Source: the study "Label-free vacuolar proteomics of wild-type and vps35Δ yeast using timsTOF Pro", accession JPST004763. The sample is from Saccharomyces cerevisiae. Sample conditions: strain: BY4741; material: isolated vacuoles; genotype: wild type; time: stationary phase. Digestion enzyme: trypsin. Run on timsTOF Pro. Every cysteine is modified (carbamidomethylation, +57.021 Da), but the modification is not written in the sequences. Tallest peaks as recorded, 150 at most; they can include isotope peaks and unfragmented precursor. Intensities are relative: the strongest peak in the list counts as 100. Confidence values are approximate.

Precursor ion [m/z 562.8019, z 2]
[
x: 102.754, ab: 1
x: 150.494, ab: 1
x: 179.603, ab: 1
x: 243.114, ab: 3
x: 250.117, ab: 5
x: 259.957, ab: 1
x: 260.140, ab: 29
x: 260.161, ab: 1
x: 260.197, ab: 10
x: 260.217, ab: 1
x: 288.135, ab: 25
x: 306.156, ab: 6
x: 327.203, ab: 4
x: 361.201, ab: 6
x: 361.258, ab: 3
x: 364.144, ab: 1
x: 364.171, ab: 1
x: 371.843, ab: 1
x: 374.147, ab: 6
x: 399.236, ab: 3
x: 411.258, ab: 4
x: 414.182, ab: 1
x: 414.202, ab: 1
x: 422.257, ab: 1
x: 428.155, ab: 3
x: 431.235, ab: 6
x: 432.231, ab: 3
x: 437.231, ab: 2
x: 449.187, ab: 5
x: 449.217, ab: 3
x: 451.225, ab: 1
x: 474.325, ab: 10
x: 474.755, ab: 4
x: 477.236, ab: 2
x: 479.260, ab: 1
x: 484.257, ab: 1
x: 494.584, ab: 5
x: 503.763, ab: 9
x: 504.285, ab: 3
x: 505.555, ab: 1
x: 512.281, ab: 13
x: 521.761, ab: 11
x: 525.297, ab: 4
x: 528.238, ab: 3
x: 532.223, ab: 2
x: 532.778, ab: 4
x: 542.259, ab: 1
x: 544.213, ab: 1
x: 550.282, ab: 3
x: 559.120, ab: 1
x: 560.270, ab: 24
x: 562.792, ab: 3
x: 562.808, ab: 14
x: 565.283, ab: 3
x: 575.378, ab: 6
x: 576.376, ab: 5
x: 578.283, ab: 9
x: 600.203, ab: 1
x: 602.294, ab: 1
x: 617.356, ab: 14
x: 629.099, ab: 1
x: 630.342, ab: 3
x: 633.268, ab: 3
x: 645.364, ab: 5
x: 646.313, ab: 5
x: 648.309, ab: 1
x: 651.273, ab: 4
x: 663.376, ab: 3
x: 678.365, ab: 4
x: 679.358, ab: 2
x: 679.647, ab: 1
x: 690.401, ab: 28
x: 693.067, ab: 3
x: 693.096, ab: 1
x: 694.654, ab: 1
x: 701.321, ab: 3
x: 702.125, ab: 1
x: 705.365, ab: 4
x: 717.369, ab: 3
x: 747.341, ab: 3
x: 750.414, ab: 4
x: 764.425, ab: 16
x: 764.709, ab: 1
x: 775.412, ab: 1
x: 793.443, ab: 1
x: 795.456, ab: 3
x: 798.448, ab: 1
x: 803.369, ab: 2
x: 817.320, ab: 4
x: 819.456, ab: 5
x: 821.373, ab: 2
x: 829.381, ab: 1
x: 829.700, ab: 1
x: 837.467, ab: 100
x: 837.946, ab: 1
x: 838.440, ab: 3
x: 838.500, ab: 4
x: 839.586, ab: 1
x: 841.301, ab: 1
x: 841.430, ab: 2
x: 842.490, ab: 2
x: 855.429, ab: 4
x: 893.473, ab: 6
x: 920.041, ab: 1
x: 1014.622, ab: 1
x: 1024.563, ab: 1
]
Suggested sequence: TWFDTLTIK [99%]
Calculated monoisotopic mass: 1123.5914 Da
Error: -1.9 ppm
Matched intensity: 46%
Protein's organism: Saccharomyces cerevisiae
Observed mass: 1123.589 Da
Peak identities: 260.197 is y(2); 474.325 is y(4); 575.378 is y(5); 690.401 is y(6); 837.467 is y(7); 512.281 is y(8)^2+; 288.135 is b(2); 651.273 is b(5); 819.456 is y(7)-H2O; 503.763 is y(8)-NH3^2+; 532.223 is b(4)-H2O; 633.268 is b(5)-H2O; 260.140 is a(2); 477.236 is int. FDTL